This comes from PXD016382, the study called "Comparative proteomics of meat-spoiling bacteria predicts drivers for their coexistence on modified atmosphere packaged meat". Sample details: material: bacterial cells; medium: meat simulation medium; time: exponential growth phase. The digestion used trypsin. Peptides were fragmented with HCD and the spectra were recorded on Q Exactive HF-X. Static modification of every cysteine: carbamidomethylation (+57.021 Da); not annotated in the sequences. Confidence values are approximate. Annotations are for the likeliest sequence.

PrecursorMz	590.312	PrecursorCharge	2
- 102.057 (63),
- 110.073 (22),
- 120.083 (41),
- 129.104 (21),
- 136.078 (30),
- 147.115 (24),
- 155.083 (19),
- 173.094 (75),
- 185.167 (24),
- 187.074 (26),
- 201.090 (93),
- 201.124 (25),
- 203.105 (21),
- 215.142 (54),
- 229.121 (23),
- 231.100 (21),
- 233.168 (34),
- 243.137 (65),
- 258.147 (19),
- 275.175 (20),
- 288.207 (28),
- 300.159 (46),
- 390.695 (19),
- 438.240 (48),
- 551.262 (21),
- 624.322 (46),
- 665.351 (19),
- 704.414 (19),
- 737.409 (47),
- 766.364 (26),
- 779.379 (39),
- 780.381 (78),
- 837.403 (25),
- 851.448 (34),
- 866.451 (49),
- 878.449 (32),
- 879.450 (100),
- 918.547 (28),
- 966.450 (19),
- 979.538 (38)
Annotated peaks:
mz,ion
147.12,y1 +K
275.18,y2 +Q
438.24,y3 +Y
624.32,y4 +W
737.41,y5 +L
866.45,y6 +E
979.54,y7 +I
201.09,b2 +AE
129.10,y1-H2O
258.15,y2-NH3
173.09,a2
102.06,immonium E
136.08,immonium Y
Shortlist:
  AEIELWYQK - high
Modified residues: none
Calculated mass: 1178.5972 Da
Matched intensity: 39%
Bond coverage: 7 of 8
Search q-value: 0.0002
From protein: Fructose-1,6-bisphosphatase class 3 (fbp, A0AAW9K4C8)
Location: 105-113
Residues the ladder does not order: A1-E2